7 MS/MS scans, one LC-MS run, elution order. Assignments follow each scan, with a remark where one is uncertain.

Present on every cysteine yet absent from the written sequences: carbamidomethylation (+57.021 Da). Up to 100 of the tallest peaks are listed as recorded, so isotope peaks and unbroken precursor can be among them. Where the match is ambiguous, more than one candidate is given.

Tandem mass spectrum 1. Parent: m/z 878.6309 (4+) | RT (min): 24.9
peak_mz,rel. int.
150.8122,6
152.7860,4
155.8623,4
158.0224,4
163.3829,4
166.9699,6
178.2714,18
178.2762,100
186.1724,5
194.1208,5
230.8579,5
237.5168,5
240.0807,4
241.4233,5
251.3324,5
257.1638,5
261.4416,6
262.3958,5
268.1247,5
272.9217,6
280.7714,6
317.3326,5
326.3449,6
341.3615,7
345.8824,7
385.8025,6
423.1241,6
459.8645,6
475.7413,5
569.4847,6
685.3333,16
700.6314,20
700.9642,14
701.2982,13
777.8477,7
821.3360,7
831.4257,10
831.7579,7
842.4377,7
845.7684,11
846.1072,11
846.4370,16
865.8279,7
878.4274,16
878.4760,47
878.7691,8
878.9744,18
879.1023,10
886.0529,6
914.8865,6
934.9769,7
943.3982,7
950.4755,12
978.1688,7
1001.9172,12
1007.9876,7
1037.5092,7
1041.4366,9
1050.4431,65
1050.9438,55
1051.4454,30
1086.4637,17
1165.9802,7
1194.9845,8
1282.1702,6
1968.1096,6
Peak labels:
ion	m/z
y14++	777.8477
y17++	914.8865
y19++	1001.9172
y20++	1050.4431
y20+++	700.6314
y22++	1165.9802
b6	685.3333
b9	950.4755
b10	1037.5092
y20-H2O++	1041.4366
y20+++ M+1	700.9642
y20+++ M+2	701.2982
y20++ M+1	1050.9438
y20++ M+2	1051.4454
Candidates:
1. SPVQCLPPASSGCAPSSGGCGPSSEGGCFLNHHR, 60%
2. another sequence or form, 40%

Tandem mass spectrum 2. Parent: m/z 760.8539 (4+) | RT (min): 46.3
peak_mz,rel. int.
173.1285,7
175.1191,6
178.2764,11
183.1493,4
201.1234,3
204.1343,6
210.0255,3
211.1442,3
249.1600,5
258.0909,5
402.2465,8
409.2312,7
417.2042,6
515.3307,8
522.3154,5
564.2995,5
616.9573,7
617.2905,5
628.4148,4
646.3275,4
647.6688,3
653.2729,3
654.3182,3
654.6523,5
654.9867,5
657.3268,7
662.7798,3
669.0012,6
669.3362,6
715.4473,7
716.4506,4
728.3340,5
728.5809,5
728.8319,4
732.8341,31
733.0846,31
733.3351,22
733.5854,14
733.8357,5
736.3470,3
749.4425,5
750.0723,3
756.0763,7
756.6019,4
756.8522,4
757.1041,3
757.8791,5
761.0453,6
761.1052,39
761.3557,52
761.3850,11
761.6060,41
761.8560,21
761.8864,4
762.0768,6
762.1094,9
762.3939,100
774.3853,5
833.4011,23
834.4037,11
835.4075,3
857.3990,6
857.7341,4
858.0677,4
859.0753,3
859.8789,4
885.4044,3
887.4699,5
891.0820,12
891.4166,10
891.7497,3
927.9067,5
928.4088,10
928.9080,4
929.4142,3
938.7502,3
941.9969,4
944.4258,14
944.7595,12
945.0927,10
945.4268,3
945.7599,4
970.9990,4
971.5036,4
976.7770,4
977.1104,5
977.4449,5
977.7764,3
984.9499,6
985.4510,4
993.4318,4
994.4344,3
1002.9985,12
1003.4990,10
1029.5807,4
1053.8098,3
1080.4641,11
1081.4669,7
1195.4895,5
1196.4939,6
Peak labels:
ion	m/z
y2	204.1343
y6	564.2995
y8	736.3470
y9	833.4011
y9++	417.2042
y10	993.4318
y11	1080.4641
y12	1195.4895
y18++	927.9067
b2	211.1442
b17+++	654.3182
y13-H2O++	653.2729
a2	183.1493
parent-NH3++++	756.6019
b17+++ M+1	654.6523
b17+++ M+2	654.9867
parent-NH3++++ M+1	756.8522
parent-NH3++++ M+2	757.1041
y9 M+1	834.4037
y9 M+2	835.4075
y18++ M+1	928.4088
y18++ M+2	928.9080
y18++ M+3	929.4142
y10 M+1	994.4344
y11 M+1	1081.4669
y12 M+1	1196.4939
Candidates:
1. LPCTTLCQVLHAVSHQDSCPGDSSSVGK, 99%

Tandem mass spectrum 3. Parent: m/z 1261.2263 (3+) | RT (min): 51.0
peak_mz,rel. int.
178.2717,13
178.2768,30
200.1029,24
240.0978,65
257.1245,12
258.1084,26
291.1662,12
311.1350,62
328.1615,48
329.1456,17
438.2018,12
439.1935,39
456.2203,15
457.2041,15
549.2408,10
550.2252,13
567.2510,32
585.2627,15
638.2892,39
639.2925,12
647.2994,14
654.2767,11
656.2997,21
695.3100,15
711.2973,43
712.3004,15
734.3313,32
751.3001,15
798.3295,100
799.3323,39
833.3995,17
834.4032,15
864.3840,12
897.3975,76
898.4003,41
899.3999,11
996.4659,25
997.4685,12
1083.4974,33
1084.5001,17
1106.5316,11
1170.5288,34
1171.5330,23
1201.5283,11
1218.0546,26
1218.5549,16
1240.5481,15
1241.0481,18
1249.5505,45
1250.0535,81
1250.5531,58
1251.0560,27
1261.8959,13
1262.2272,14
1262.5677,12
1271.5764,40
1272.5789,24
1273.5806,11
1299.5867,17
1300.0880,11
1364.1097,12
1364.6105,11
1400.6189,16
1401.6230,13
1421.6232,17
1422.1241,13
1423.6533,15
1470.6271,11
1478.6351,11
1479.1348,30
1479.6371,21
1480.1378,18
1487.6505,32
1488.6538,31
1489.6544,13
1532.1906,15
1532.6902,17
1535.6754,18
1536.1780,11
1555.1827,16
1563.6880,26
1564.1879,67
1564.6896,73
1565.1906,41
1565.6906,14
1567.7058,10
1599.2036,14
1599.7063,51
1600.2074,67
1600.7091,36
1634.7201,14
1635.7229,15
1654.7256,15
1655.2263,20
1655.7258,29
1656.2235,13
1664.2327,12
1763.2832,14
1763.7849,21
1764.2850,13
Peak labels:
ion	m/z
y3	291.1662
y4	438.2018
y6	654.2767
y7	711.2973
y8	798.3295
y9	897.3975
y10	996.4659
y11	1083.4974
y12	1170.5288
y13	1271.5764
y14	1400.6189
y15	1487.6505
y16	1634.7201
y24++	1249.5505
y28++	1478.6351
y30++	1563.6880
y31++	1599.2036
b2	258.1084
b3	329.1456
b4	457.2041
b5	585.2627
b6	656.2997
y7-CH4SO	647.2994
y8-CH4SO	734.3313
y9-CH4SO	833.3995
y12-CH4SO	1106.5316
y15-CH4SO	1423.6533
y15-NH3	1470.6271
y24-H2O++	1240.5481
y30-NH3++	1555.1827
y32-NH3++	1654.7256
b2-H2O	240.0978
b3-H2O	311.1350
b4-H2O	439.1935
b6-H2O	638.2892
b7-H2O	695.3100
b31-NH3++	1599.7063
int QA	200.1029
int QQ	257.1245
int QAQ	328.1615
int QAQQ	456.2203
int PHGQE	549.2408
b6-H2O M+1	639.2925
y7 M+1	712.3004
y8 M+1	799.3323
y9-CH4SO M+1	834.4032
y9 M+1	898.4003
y9 M+2	899.3999
y10 M+1	997.4685
y11 M+1	1084.5001
y12 M+1	1171.5330
y24-H2O++ M+1	1241.0481
y24++ M+1	1250.0535
y24++ M+2	1250.5531
y24++ M+3	1251.0560
y13 M+1	1272.5789
y13 M+2	1273.5806
y14 M+1	1401.6230
y28++ M+1	1479.1348
y28++ M+2	1479.6371
y28++ M+3	1480.1378
y15 M+1	1488.6538
y15 M+2	1489.6544
y30++ M+1	1564.1879
y30++ M+2	1564.6896
y30++ M+3	1565.1906
b31-NH3++ M+1	1600.2074
b31-NH3++ M+2	1600.7091
y16 M+1	1635.7229
y32-NH3++ M+1	1655.2263
y32-NH3++ M+2	1655.7258
y32-NH3++ M+3	1656.2235
Candidates:
1. EQAQQAGLDDEVPHGQESDLFSETSSVVSGSEM[Oxidation]SGK, 99%

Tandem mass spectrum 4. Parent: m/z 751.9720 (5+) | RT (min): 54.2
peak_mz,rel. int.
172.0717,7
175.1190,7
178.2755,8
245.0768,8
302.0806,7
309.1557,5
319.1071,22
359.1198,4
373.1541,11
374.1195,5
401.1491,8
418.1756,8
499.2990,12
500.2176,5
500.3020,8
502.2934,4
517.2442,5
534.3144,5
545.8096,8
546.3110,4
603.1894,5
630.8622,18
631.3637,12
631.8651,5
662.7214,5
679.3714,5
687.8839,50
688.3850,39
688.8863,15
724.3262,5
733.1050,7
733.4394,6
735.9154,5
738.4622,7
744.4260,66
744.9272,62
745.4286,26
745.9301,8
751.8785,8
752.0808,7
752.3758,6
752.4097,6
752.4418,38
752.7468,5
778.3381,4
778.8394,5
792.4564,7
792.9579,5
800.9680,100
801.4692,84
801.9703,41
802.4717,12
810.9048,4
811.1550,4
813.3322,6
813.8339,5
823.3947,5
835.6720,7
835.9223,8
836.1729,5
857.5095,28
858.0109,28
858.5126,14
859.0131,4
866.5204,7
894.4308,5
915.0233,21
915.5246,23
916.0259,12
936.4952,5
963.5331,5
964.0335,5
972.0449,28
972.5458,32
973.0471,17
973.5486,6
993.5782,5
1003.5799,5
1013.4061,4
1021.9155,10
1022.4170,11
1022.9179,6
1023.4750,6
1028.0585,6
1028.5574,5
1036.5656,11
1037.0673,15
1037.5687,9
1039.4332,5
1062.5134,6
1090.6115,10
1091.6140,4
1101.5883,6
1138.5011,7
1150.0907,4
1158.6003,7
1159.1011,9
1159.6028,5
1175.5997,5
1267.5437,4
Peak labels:
ion	m/z
y1	175.1190
y6	738.4622
y7	866.5204
y8	1003.5799
y8++	502.2934
y9	1090.6115
y9++	545.8096
y11++	630.8622
y12++	687.8839
y13++	744.4260
y14++	800.9680
y14+++	534.3144
y15++	857.5095
y16++	915.0233
y17++	972.0449
y18++	1036.5656
y20++	1158.6003
b2	172.0717
b3	319.1071
b4	418.1756
b5	517.2442
b15++	778.3381
b19++	1021.9155
y12-NH3++	679.3714
y13-NH3++	735.9154
y14-NH3++	792.4564
y17-NH3++	963.5331
y18-NH3++	1028.0585
y20-NH3++	1150.0907
b3-NH3	302.0806
b4-NH3	401.1491
b5-NH3	500.2176
b19-NH3++	1013.4061
int ED	245.0768
int END	359.1198
int EDE	374.1195
y9++ M+1	546.3110
y11++ M+1	631.3637
y11++ M+2	631.8651
y12++ M+1	688.3850
y12++ M+2	688.8863
y13++ M+1	744.9272
y13++ M+2	745.4286
y13++ M+3	745.9301
b15++ M+1	778.8394
y14-NH3++ M+1	792.9579
y14++ M+1	801.4692
y14++ M+2	801.9703
y14++ M+3	802.4717
y15++ M+1	858.0109
y15++ M+2	858.5126
y15++ M+3	859.0131
y16++ M+1	915.5246
y16++ M+2	916.0259
y17-NH3++ M+1	964.0335
y17++ M+1	972.5458
y17++ M+2	973.0471
y17++ M+3	973.5486
b19++ M+1	1022.4170
b19++ M+2	1022.9179
y18-NH3++ M+1	1028.5574
y18++ M+1	1037.0673
y18++ M+2	1037.5687
y9 M+1	1091.6140
y20++ M+1	1159.1011
y20++ M+2	1159.6028
Candidates:
1. GNM[Oxidation]VVLVHDSGDAEDEENDILLNGLSHQSHLILR, 99%

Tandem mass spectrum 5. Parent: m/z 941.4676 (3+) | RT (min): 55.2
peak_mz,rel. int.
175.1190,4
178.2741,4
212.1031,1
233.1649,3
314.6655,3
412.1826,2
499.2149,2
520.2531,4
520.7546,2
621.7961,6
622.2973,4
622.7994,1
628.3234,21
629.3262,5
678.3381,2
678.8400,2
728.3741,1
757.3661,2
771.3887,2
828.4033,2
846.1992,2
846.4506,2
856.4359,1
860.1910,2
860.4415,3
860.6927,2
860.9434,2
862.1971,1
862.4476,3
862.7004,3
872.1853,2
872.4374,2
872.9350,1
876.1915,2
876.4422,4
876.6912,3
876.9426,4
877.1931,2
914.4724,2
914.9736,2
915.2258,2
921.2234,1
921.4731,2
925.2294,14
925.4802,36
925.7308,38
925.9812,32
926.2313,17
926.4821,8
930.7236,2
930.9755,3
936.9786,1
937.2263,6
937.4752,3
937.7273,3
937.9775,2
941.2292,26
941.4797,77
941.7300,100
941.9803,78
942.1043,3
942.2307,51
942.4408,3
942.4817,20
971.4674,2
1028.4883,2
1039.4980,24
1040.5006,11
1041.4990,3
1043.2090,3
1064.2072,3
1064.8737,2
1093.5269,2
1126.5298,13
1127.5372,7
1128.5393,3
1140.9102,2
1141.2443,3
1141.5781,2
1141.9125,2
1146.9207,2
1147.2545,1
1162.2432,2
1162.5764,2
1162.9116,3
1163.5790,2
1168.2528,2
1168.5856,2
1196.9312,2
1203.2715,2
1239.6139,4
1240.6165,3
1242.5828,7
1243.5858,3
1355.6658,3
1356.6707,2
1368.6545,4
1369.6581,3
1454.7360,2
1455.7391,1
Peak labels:
ion	m/z
y1	175.1190
y5	628.3234
y5++	314.6655
y6	757.3661
y7	828.4033
y9	1039.4980
y9++	520.2531
y10	1126.5298
y11	1239.6139
y12	1368.6545
b7	771.3887
b9	971.4674
b10	1028.4883
b12	1242.5828
b12++	621.7961
b13	1355.6658
b13++	678.3381
b14	1454.7360
int PNAE	412.1826
y9++ M+1	520.7546
b12++ M+1	622.2973
b12++ M+2	622.7994
y5 M+1	629.3262
b13++ M+1	678.8400
y9 M+1	1040.5006
y9 M+2	1041.4990
y10 M+1	1127.5372
y10 M+2	1128.5393
y11 M+1	1240.6165
b12 M+1	1243.5858
b13 M+1	1356.6707
y12 M+1	1369.6581
b14 M+1	1455.7391
Candidates:
1. EAIEKAEEAGVDLVEISPNAEPPVCR, 99%

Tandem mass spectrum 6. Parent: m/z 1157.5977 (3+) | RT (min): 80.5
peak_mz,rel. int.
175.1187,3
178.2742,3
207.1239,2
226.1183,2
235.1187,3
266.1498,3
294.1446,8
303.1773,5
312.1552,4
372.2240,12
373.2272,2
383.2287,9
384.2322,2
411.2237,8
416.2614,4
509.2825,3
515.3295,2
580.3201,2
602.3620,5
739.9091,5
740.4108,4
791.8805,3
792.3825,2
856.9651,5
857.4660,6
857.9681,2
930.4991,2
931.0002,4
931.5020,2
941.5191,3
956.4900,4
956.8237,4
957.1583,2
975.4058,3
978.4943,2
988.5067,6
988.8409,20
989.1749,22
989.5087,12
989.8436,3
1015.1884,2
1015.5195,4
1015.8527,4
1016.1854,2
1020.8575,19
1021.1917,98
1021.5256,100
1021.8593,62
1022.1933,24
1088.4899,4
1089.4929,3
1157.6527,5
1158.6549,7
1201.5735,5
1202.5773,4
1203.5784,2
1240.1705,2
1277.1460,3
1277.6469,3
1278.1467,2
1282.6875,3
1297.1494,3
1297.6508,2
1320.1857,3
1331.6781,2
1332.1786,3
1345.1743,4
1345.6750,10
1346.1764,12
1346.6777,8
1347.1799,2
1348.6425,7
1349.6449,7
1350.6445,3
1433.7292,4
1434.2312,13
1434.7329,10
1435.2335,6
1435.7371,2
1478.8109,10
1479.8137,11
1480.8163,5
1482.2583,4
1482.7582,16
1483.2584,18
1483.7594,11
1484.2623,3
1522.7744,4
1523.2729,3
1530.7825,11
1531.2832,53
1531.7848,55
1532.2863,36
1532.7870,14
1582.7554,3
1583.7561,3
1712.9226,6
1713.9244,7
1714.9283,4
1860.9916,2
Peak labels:
ion	m/z
y3	372.2240
y4	509.2825
y5	580.3201
y8	941.5191
y11	1282.6875
y13	1478.8109
y13++	739.9091
y15	1712.9226
y15++	856.9651
y16++	930.4991
y24++	1433.7292
y25++	1482.2583
y26++	1530.7825
b3	312.1552
b4	411.2237
b3-H2O	294.1446
a4	383.2287
y3 M+1	373.2272
a4 M+1	384.2322
y13++ M+1	740.4108
y15++ M+1	857.4660
y15++ M+2	857.9681
y16++ M+1	931.0002
y16++ M+2	931.5020
y24++ M+1	1434.2312
y24++ M+2	1434.7329
y24++ M+3	1435.2335
y13 M+1	1479.8137
y13 M+2	1480.8163
y15 M+1	1713.9244
y15 M+2	1714.9283
Candidates:
1. [Gln->pyro-Glu]-QTVVPPPMCTYQLLFPHPVNQVTFLAHPQK, 99%

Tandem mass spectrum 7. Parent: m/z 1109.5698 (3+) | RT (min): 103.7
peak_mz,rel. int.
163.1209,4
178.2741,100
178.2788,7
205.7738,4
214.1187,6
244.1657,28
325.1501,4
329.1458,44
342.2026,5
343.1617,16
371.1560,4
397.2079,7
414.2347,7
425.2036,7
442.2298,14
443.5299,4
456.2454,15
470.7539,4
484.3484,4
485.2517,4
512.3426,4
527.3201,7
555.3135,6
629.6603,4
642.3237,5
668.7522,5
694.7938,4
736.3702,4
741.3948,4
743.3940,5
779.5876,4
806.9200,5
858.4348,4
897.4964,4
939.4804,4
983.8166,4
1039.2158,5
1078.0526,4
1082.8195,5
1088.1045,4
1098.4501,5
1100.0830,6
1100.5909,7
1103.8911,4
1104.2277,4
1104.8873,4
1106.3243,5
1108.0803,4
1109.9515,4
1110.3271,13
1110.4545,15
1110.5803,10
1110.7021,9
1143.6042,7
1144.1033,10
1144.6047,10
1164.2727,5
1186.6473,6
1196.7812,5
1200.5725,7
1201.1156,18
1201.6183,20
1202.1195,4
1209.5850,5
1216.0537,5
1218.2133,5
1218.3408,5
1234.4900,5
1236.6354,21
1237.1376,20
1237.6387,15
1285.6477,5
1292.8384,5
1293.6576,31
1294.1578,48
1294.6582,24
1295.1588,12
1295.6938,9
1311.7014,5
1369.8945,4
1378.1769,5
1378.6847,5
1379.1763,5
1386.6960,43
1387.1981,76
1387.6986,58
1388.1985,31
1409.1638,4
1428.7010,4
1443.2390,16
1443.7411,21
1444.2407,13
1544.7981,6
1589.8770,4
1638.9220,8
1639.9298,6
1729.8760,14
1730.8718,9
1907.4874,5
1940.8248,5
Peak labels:
ion	m/z
y2	244.1657
y10	1186.6473
y14	1729.8760
y19++	1100.0830
y20++	1143.6042
y21++	1201.1156
y22++	1236.6354
y23++	1293.6576
y24++	1386.6960
y25++	1443.2390
b2	214.1187
b3	329.1458
b4	442.2298
b5	555.3135
b6	741.3948
y24-NH3++	1378.1769
b4-NH3	425.2036
a4	414.2347
a5	527.3201
parent-NH3+++	1103.8911
int DLL	342.2026
int NDL	343.1617
int NDLL	456.2454
int LWNA	485.2517
y19++ M+1	1100.5909
parent-NH3+++ M+1	1104.2277
y20++ M+1	1144.1033
y20++ M+2	1144.6047
y21++ M+1	1201.6183
y21++ M+2	1202.1195
y22++ M+1	1237.1376
y22++ M+2	1237.6387
y23++ M+1	1294.1578
y23++ M+2	1294.6582
y23++ M+3	1295.1588
y24-NH3++ M+1	1378.6847
y24-NH3++ M+2	1379.1763
y24++ M+1	1387.1981
y24++ M+2	1387.6986
y24++ M+3	1388.1985
y25++ M+1	1443.7411
y25++ M+2	1444.2407
y14 M+1	1730.8718
Candidates:
1. VNDLLWNADSSVLAVWLEDLQREESSIPK, 90%

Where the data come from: Proteolysis: trypsin. MS instrument: Orbitrap Fusion Lumos.